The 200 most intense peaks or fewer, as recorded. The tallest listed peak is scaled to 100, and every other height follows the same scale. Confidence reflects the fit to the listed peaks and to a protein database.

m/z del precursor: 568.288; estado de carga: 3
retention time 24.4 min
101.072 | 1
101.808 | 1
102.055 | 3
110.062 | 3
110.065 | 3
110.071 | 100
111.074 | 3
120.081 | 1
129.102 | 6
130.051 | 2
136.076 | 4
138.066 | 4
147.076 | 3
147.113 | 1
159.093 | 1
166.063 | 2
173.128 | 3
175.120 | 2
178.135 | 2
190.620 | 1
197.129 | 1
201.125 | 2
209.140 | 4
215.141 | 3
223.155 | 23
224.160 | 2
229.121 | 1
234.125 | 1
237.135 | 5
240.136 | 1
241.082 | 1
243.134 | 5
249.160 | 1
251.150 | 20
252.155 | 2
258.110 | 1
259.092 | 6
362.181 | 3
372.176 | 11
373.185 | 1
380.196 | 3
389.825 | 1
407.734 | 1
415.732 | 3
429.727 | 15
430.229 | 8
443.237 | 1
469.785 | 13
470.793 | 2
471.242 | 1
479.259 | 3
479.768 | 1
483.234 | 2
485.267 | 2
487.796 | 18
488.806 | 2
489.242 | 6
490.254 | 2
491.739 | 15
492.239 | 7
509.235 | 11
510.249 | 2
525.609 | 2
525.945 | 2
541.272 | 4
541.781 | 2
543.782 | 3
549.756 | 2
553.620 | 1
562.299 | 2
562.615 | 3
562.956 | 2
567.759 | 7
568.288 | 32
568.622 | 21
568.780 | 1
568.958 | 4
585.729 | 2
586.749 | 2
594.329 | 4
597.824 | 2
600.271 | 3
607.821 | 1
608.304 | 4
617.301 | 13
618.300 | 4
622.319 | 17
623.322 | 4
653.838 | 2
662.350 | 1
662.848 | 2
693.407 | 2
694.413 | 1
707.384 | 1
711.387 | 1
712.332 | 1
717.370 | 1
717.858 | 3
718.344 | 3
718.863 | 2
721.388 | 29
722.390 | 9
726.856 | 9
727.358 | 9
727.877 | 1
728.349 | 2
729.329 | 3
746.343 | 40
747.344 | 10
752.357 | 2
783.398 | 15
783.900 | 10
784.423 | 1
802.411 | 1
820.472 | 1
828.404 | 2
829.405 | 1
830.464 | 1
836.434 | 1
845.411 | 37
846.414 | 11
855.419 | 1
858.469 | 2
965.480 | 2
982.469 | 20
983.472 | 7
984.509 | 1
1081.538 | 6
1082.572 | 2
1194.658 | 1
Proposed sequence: HLEEIVHVEQGREQ
Reliability: 99%
Formula: C72H115N23O25
Matched intensity: 78%
Cleavages seen: 11 of 13
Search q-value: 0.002
Neutral mass: 1701.842 Da
Explained peaks: 147.08 y1 | 489.24 y4 | 617.30 y5 | 746.34 y6 | 845.41 y7 | 982.47 y8 | 491.74 y8++ | 1081.54 y9 | 541.27 y9++ | 726.86 y12++ | 783.40 y13++ | 251.15 b2 | 380.20 b3 | 509.24 b4 | 622.32 b5 | 721.39 b6 | 429.73 b7++ | 479.26 b8++ | 543.78 b9++ | 130.05 y1-NH3 | 258.11 y2-H2O | 259.09 y2-NH3 | 600.27 y5-NH3 | 717.86 y12-H2O++ | 718.34 y12-NH3++ | 362.18 b3-H2O | 223.16 a2 | 594.33 a5 | 562.62 prec-NH3+++ | 568.29 prec+++ | 209.14 internal VH-CO | 215.14 internal LE-CO | 237.14 internal VH | 243.13 internal LE | 372.18 internal LEE | 471.24 internal EEIV | 101.07 imm. Q | 102.06 imm. E | 110.07 imm. H | 111.07 imm. H isotope | 224.16 a2 isotope | 252.16 b2 isotope | 430.23 b7++ isotope | 492.24 y8++ isotope | 568.62 prec+++ isotope | 568.96 prec+++ 2nd isotope | 618.30 y5 isotope | 623.32 b5 isotope | 722.39 b6 isotope | 727.36 y12++ isotope | 747.34 y6 isotope | 783.90 y13++ isotope | 846.41 y7 isotope | 983.47 y8 isotope

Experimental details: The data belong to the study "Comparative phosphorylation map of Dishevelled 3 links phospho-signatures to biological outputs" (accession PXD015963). This sample is of Homo sapiens origin. The sample: strain: HEK293T; material: cells, anti-FLAG immunoprecipitate (DVL3 gel band); genotype: FLAG-DVL3 overexpression; treatment: TTBK2 co-expression; extract: TiO2 phosphopeptide enrichment. Protease for the digest: trypsin. The peptide ions were fragmented by HCD; the mass spectrometer was LTQ Orbitrap Elite.